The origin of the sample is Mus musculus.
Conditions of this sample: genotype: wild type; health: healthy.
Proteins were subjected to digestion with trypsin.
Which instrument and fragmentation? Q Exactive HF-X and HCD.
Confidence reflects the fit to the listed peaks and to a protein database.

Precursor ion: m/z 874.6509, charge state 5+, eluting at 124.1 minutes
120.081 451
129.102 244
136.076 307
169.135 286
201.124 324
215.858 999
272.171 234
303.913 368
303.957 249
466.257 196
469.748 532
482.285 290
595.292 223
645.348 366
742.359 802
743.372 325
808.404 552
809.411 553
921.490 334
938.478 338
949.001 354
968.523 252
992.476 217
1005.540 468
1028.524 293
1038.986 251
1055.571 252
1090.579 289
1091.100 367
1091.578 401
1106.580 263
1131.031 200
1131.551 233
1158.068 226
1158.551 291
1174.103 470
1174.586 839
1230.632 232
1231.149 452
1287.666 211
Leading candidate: FLQDKDFLVGPHISLADLVAITELMHPVGGGC(cam)PVFEGHPR (90%)
PTMs: carbamidomethylation on C32
Theoretical neutral mass: 4368.2188 Da
Backbone bonds with an ion: 11 of 39
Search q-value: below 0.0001
Organism: Mus musculus
Precursor neutral mass: 4368.218 Da
Interpreted peaks:
742.359,y6
469.748,y8^2
1005.540,b18^2
120.081,imm F
949.001,b17^2
938.478,y8
1090.579,b20^2
1106.580,b9
1038.986,y19^2
272.171,y2
595.292,y5
1131.031,y21^2
466.257,y4